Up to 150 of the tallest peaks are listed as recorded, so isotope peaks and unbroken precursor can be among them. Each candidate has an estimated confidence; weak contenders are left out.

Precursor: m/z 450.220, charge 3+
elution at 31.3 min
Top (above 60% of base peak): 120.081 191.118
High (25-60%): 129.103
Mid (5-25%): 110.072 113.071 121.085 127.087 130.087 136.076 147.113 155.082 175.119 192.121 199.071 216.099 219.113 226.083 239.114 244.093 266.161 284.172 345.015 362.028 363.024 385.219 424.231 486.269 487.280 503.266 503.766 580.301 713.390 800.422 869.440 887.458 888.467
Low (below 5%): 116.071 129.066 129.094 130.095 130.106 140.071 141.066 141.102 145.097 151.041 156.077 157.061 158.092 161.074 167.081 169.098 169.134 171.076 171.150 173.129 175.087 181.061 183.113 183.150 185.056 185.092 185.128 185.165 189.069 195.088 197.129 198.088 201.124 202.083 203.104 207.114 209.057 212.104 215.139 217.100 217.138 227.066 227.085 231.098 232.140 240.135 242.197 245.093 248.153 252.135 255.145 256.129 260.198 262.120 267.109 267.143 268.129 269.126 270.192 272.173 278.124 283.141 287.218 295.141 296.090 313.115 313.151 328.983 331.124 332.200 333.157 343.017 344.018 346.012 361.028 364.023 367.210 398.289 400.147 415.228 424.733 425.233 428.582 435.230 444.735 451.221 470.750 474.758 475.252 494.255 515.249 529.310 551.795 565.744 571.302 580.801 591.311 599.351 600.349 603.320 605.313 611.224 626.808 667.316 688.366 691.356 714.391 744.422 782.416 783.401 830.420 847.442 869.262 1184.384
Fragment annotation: y1 +K (147.113), y2 +H (284.172), y3 +T (385.219), y4 +T (486.269), y5 +L (599.351), y6 +N (713.390), y7 +S (800.422), y8 +S (887.458), b2 +AF (219.113), b3 +N (333.157), y1-H2O (129.103), y1-NH3 (130.087), y2-H2O (266.161), y2-NH3 (267.143), y3-H2O (367.210), y7-H2O (782.416), y7-NH3 (783.401), y8-H2O (869.440), y8-H2O²⁺ (435.230), a2 (191.118), int(TT-H2O) (185.092), int(LT-H2O) (197.129), int(SN) (202.083), int(TT) (203.104), int(LT) (215.139), int(NE-CO) (216.099), int(NE-H2O) (226.083), int(TH) (239.114), int(NE) (244.093), int(FN) (262.120), int(NES-H2O) (313.115), int(NES) (331.124), immonium H (110.072), immonium F (120.081), immonium F M+1 (121.085), y1-H2O M+1 (130.106), a2 M+1 (192.121), int(NE-CO) M+1 (217.100), int(NE-H2O) M+1 (227.085), y5 M+1 (600.349), y6 M+1 (714.391), y8 M+1 (888.467)
Peptide call: AFNESSNLTTHK
How sure: secure
PTMs: none; Molecular formula: C57H89N17O21; Calculated mass: 1347.6419 Da; Bond coverage: 10 of 11; Measured neutral mass: 1347.638 Da; Order taken from the database: A1-F2

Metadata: organism=Homo sapiens. Digestion was done with trypsin. Fragmentation method: HCD.